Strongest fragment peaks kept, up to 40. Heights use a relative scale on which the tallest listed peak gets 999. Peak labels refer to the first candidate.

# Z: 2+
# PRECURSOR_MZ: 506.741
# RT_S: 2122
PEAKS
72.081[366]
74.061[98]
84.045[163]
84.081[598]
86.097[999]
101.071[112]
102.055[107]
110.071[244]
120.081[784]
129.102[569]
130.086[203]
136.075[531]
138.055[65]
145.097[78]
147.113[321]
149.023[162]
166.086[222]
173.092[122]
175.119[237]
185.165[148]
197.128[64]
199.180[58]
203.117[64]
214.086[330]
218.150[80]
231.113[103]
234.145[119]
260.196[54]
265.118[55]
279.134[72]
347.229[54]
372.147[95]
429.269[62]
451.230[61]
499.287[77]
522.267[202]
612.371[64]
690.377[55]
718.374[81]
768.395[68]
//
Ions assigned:
147.113  y1 +K
234.145  y2 +S
347.229  y3 +L
718.374  y6 +NEQ
129.102  y1-H2O
130.086  y1-NH3
231.113  b2-CH4SO
84.045  imm E-H2O
84.081  imm K-NH3
86.097  imm L/I
101.071  imm Q
102.055  imm E
120.081  imm F
First choice: FM(+15.99)NEQLSK
Certainty: confident
Alternative assignments: nothing close
PTMs: oxidation on M2; Elemental formula: C43H69N11O15S; Monoisotopic mass: 1011.4695 Da; Share of listed intensity explained: 53%; Source protein: Elongation factor 1-gamma, putative (G4LXB1); Location: 136-143; Protein's organism: Schistosoma mansoni; Neutral mass: 1011.467 Da; Residues whose order the peaks leave open: F1-M2, N3-Q5

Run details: Organism of origin: Schistosoma mansoni. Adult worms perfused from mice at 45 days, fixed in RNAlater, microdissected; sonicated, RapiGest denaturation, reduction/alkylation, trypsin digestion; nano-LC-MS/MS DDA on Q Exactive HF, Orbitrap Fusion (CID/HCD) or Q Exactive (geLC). Sample conditions: material: male posterior third (back end); time: adult, 45 days after mouse infection; sex: male. Cleaved with trypsin.